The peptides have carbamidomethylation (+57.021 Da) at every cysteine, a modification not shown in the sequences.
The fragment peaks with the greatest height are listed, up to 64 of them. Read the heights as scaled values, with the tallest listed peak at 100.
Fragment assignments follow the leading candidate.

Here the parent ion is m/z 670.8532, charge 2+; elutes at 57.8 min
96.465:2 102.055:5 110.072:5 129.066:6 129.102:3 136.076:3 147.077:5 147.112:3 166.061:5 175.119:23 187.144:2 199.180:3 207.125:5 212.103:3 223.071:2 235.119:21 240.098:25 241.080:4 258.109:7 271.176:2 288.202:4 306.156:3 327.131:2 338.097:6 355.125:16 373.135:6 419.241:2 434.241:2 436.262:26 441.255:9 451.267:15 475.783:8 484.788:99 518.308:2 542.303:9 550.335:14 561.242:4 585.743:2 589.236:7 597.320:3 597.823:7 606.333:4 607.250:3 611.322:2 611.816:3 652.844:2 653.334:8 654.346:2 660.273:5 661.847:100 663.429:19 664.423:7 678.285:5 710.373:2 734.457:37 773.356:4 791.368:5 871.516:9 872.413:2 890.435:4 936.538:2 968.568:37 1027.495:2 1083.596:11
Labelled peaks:
175.119 → y_1 +R
288.202 → y_2 +I
451.267 → y_3 +Y
550.335 → y_4 +V
734.457 → y_6 +AL
871.516 → y_7 +H
436.262 → y_7^2+
968.568 → y_8 +P
484.788 → y_8^2+
1083.596 → y_9 +D
542.303 → y_9^2+
606.333 → y_10^2+ +Q
258.109 → b_2 +EQ
373.135 → b_3 +D
607.250 → b_5 +PH
678.285 → b_6 +A
791.368 → b_7 +L
890.435 → b_8 +V
271.176 → y_2-NH3
434.241 → y_3-NH3
597.320 → y_10-H2O^2+
597.823 → y_10-NH3^2+
240.098 → b_2-H2O
241.080 → b_2-NH3
355.125 → b_3-H2O
589.236 → b_5-H2O
660.273 → b_6-H2O
773.356 → b_7-H2O
102.055 → a_1
661.847 → parent-H2O^2+
207.125 → int(PH-CO)
235.119 → int(PH)
306.156 → int(PHA)
419.241 → int(PHAL)
518.308 → int(PHALV)
110.072 → imm. H
136.076 → imm. Y
Potential peptides:
1) EQDPHALVYIR - high, 99%
Molecular formula: C60H93N17O18 | Calculated monoisotopic mass: 1339.6884 Da | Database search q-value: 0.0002 | Neutral mass: 1339.692 Da

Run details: Species in the dataset: Caenorhabditis briggsae and Pristionchus pacificus. Sample details: material: whole animals (gravid adults); genotype: wild type; treatment: IgG control (rabbit IgG); time: adult; extract: immunoprecipitation. Digestion was done with trypsin. Tandem mass spectra were obtained on Q Exactive Plus by means of HCD fragmentation.